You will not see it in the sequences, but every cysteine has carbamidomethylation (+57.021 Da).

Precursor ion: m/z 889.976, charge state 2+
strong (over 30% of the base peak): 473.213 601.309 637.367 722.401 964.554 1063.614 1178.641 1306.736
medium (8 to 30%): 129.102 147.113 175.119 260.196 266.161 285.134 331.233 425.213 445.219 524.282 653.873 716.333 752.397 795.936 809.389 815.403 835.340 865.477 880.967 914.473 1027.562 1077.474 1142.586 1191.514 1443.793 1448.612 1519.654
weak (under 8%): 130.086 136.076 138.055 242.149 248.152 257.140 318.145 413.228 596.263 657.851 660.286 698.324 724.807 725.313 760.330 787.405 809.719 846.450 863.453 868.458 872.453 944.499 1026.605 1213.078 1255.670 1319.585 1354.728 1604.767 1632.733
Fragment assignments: 136.076 is imm. Y | 175.119 is y1 | 257.140 is FH-CO internal | 266.161 is HK internal | 285.134 is FH internal | 318.145 is b3-H2O | 413.228 is FHK internal | 425.213 is y3 | 445.219 is a4 | 473.213 is b4 | 524.282 is y4 | 601.309 is b5 | 637.367 is y5 | 653.873 is y11++ | 698.324 is b6-H2O | 716.333 is b6 | 722.401 is y12++ | 752.397 is y6 | 787.405 is a7 | 795.936 is y13++ | 815.403 is b7 | 846.450 is y14++ | 865.477 is y7 | 880.967 is precursor-H2O++ | 914.473 is b8 | 964.554 is y8 | 1027.562 is b9 | 1063.614 is y9 | 1142.586 is b10 | 1178.641 is y10 | 1255.670 is b11 | 1306.736 is y11 | 1354.728 is b12 | 1443.793 is y12
Candidate: STFHKDVVIDIVSYR, probability 0.99
Modifications: none
Molecular formula: C81H127N21O24
Intensity explained: 77%
Bond coverage: 13 of 14
Probably co-isolated: SMMDRVDELNQEAIK, charge 2, m/z 889.92; its peaks: 147.113 is y1 | 260.196 is y2 | 331.233 is y3 | 835.340 is b7 | 944.499 is y8 | 1077.474 is b9 | 1191.514 is b10 | 1448.612 is b12 | 1519.654 is b13 | 1632.733 is b14

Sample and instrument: The sample was prepared from Nasonia vitripennis. Enzyme used for proteolysis: trypsin. Instrument | Q Exactive HF.